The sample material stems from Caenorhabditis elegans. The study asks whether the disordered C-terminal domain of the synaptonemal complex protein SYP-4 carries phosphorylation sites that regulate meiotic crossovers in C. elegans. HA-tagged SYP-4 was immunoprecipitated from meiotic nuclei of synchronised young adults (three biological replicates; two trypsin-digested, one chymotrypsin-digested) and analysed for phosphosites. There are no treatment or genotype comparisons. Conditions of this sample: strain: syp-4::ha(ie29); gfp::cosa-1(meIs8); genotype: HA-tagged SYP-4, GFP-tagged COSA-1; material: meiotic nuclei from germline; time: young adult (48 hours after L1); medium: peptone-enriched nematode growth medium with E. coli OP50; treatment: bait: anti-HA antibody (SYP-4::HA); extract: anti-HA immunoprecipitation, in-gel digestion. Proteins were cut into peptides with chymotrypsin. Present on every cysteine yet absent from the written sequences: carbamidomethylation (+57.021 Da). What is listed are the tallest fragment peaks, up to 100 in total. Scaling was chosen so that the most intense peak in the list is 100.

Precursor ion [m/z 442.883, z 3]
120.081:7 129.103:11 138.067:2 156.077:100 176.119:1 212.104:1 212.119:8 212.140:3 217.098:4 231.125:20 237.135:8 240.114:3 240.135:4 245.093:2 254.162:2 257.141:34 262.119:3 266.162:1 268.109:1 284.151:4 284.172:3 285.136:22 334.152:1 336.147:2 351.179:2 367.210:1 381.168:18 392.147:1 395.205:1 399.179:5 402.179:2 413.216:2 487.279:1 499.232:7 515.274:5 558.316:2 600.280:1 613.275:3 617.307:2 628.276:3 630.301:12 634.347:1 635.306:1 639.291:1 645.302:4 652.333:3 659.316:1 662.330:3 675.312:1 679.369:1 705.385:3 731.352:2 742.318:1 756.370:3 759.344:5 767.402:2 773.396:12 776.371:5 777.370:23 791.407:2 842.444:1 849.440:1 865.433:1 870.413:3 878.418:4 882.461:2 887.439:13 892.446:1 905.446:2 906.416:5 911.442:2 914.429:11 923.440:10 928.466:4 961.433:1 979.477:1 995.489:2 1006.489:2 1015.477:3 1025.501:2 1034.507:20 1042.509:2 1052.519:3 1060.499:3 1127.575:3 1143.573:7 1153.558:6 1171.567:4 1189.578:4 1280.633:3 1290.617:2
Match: HFNPRFDEKH [secure, 99%]
Formula: C60H83N19O16; Calculated monoisotopic mass: 1325.6265 Da; Matched intensity: 52%; Cleavages seen: 7 of 9; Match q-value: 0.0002; Source protein: 32 kDa beta-galactoside-binding lectin (lec-1, P36573); Species: Caenorhabditis elegans
Fragment annotation: 156.077 = y1; 257.141 = a2; 285.136 = b2; 381.168 = b3-H2O; 773.396 = int(PRFDEK); 914.429 = b7; 120.081 = immonium F; 1143.573 = a9; 1153.558 = b9-H2O; 399.179 = b3; 515.274 = int(FNPR); 1171.567 = b9; 928.466 = y7; 1189.578 = y9; 645.302 = int(PRFDE); 262.119 = int(FN); 652.333 = b5; 284.172 = y2; 254.162 = int(PR); 138.067 = y1-H2O; 413.216 = y3; 1042.509 = y8; 911.442 = y7-NH3; 395.205 = y3-H2O; 212.104 = int(NP); 266.162 = y2-H2O; 675.312 = y5; 635.306 = b5-NH3; 392.147 = int(FDE)